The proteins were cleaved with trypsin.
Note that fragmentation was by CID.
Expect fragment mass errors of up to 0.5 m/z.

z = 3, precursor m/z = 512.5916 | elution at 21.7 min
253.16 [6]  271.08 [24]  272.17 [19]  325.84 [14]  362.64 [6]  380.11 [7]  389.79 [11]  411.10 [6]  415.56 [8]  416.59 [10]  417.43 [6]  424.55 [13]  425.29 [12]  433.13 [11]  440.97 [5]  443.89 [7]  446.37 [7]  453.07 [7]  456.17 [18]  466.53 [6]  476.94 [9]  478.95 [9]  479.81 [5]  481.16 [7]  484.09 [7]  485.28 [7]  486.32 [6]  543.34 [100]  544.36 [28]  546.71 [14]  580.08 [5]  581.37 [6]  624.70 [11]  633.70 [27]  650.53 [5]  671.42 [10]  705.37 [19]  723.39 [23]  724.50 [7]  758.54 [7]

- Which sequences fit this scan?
  1) QAAPGPQQSQPPSSR (prob. 99%)

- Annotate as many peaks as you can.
  * 543.34 = y5
* 544.36 = y5+i
* 633.70 = y12²⁺
* 271.08 = b3
* 325.84 = b7²⁺
* 425.29 = b5
* 389.79 = b8²⁺
* 433.13 = b9²⁺
* 671.42 = y6
* 446.37 = y4
* 758.54 = y7
* 443.89 = y8²⁺
* 253.16 = b3-H2O
* 650.53 = b7

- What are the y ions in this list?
  y4, y5, y6, y7, y8 and y12.